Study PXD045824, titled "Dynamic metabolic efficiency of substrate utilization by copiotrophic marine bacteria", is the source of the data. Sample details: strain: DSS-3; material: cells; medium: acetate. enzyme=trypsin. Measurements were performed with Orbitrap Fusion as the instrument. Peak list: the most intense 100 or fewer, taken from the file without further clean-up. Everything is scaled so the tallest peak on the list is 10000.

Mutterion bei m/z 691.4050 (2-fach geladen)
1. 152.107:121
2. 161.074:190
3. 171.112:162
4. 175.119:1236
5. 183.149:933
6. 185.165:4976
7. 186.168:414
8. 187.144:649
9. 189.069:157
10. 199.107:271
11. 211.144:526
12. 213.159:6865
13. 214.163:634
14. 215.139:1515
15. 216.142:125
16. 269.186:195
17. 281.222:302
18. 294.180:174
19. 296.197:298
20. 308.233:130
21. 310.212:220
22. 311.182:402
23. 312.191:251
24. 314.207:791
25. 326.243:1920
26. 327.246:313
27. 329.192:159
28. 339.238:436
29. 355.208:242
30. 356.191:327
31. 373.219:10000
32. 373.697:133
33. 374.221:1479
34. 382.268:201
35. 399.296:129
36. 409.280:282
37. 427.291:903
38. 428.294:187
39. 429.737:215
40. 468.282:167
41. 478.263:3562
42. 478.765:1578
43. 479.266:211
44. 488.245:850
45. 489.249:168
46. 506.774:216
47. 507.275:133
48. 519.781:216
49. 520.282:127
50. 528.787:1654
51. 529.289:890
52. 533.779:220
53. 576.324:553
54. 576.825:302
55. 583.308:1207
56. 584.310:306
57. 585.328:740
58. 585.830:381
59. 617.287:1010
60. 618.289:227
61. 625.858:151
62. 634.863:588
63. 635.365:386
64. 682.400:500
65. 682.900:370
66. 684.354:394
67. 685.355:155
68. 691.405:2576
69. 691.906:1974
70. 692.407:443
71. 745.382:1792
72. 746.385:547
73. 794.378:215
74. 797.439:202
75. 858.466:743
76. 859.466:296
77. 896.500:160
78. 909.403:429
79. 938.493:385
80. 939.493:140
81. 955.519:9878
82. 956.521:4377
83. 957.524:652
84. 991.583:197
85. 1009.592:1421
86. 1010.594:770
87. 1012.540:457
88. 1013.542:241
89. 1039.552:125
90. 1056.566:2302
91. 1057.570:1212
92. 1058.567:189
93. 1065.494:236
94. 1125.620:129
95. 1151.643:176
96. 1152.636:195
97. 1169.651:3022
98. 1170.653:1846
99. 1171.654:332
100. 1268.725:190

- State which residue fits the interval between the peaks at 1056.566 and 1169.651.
  Between the peaks lies a gap of 113.085, matching leucine or isoleucine (L/I), for which the residue mass is 113.084.

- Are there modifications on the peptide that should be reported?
  No, nothing to report.

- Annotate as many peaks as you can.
  m/z 175.119: y1 +R
m/z 373.219: y3 +PT
m/z 488.245: y4 +D
m/z 617.287: y5 +E
m/z 745.382: y6 +K
m/z 858.466: y7 +I
m/z 429.737: y7^2
m/z 955.519: y8 +P
m/z 478.263: y8^2
m/z 1056.566: y9 +T
m/z 528.787: y9^2
m/z 1169.651: y10 +L
m/z 585.328: y10^2
m/z 1268.725: y11 +V
m/z 634.863: y11^2
m/z 213.159: b2 +IV
m/z 326.243: b3 +L
m/z 427.291: b4 +T
m/z 1009.592: b9
m/z 355.208: y3-18
m/z 356.191: y3-17
m/z 938.493: y8-17
m/z 519.781: y9-18^2
m/z 1151.643: y10-18
m/z 576.324: y10-18^2
m/z 625.858: y11-18^2
m/z 308.233: b3-18
m/z 409.280: b4-18
m/z 991.583: b9-18
m/z 185.165: a2
m/z 399.296: a4
m/z 682.400: parent-18^2
m/z 691.405: parent^2
m/z 171.112: TP-28 internal
m/z 183.149: PI-28 internal
m/z 187.144: LT-28 internal
m/z 199.107: TP internal
m/z 211.144: PI internal
m/z 215.139: LT internal
m/z 294.180: LTP-18 internal
m/z 296.197: VLT-18 internal
m/z 312.191: LTP internal
m/z 314.207: VLT internal
m/z 339.238: PIK internal
m/z 468.282: PIKE internal
m/z 583.308: PIKED internal
m/z 186.168: a2 iso1
m/z 214.163: b2 iso1
m/z 216.142: LT internal iso1
m/z 327.246: b3 iso1
m/z 374.221: y3 iso1
m/z 428.294: b4 iso1
m/z 478.765: y8^2 iso1
m/z 479.266: y8^2 iso2
m/z 489.249: y4 iso1
m/z 520.282: y9-18^2 iso1
m/z 529.289: y9^2 iso1
m/z 576.825: y10-18^2 iso1
m/z 584.310: PIKED internal iso1
m/z 585.830: y10^2 iso1
m/z 618.289: y5 iso1
m/z 635.365: y11^2 iso1
m/z 682.900: parent-18^2 iso1
m/z 691.906: parent^2 iso1
m/z 692.407: parent^2 iso2
m/z 746.385: y6 iso1
m/z 859.466: y7 iso1
m/z 939.493: y8-17 iso1
m/z 956.521: y8 iso1
m/z 957.524: y8 iso2
m/z 1010.594: b9 iso1
m/z 1057.570: y9 iso1
m/z 1058.567: y9 iso2
m/z 1152.636: y10-18 iso1
m/z 1170.653: y10 iso1
m/z 1171.654: y10 iso2

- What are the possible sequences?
  IVLTPIKEDPTR
ID confidence: firm

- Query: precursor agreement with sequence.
  Using the theoretical m/z of 691.4061, one obtains an error of -1.6 ppm.

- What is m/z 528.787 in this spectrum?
  m/z 528.787 is assigned as y9^2, that is, the last 9 residues (TPIKEDPTR), charge 2+.

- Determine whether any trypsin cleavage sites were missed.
  The enzyme failed to cut after K7, giving a count of 1.

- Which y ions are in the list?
  y1, y3, y4, y5, y6, y7, y8, y9, y10 and y11.